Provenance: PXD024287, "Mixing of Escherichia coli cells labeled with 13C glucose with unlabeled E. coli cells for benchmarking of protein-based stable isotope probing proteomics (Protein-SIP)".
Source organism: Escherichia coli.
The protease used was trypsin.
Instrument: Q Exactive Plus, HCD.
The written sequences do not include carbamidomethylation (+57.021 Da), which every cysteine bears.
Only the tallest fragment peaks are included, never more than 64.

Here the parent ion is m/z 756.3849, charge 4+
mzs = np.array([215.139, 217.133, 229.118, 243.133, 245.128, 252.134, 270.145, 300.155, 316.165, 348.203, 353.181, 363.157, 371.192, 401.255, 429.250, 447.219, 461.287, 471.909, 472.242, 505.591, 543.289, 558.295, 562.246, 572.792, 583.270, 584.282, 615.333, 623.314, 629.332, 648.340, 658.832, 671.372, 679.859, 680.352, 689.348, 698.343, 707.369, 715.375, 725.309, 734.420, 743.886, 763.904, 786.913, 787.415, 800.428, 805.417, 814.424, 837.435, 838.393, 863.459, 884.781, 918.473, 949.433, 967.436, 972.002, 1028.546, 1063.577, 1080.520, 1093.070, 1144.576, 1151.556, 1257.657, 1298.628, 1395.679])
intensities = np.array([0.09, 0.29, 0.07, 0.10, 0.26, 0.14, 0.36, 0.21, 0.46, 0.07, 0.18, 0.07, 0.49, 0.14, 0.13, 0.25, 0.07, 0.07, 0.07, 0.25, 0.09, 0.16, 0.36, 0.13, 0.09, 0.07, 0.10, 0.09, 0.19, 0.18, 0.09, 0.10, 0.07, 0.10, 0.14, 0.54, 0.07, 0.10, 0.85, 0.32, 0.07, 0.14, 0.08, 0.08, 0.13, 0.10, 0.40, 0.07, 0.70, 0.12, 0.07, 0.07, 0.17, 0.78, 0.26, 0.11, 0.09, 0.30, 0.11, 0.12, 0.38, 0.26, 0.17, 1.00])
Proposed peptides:
  TPATPDQAEKQPLHIPFAIELYDNEGK: 99%
Modified residues: none
Formula: C136H208N34O44
Cleavages seen: 15 of 26
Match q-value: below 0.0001
Species: Escherichia coli
Precursor neutral mass: 3021.510 Da
Stretches of unproven order: T1-A3, P5-D6, Q7-Q11, P12-L13, N24-K27
Annotation: {"215.14": "int(IE-CO)", "217.13": "int(PF-CO)", "243.13": "int(IE)", "245.13": "int(PF)", "252.13": "b3-H2O", "270.15": "b3", "316.17": "int(PFA)", "348.20": "int(PLH)", "353.18": "b4-H2O", "363.16": "y6++", "371.19": "b4", "429.25": "int(IPFA)", "447.22": "y4", "461.29": "int(PLHI)", "505.59": "b14+++", "543.29": "b15+++", "558.30": "int(PFAIE)", "562.25": "y5", "583.27": "b6", "584.28": "b11++", "648.34": "b18+++", "671.37": "int(PFAIEL)", "680.35": "b13-H2O++", "689.35": "b13++", "698.34": "y12++", "725.31": "y6", "805.42": "b15-H2O++", "814.42": "b15++", "838.39": "y7", "884.78": "y23+++", "949.43": "y8-H2O", "967.44": "y8", "972.00": "b18++", "1028.55": "b19++", "1080.52": "y9", "1093.07": "b20++", "1151.56": "y10", "1298.63": "y11", "1395.68": "y12"}
Further peaks fit a co-eluting peptide: DLAVSSGSACTSASLEPSYVLR (3+, m/z 757.37): b2 229.12, b3 300.16, y6 734.42, y7 863.46, y9 1063.58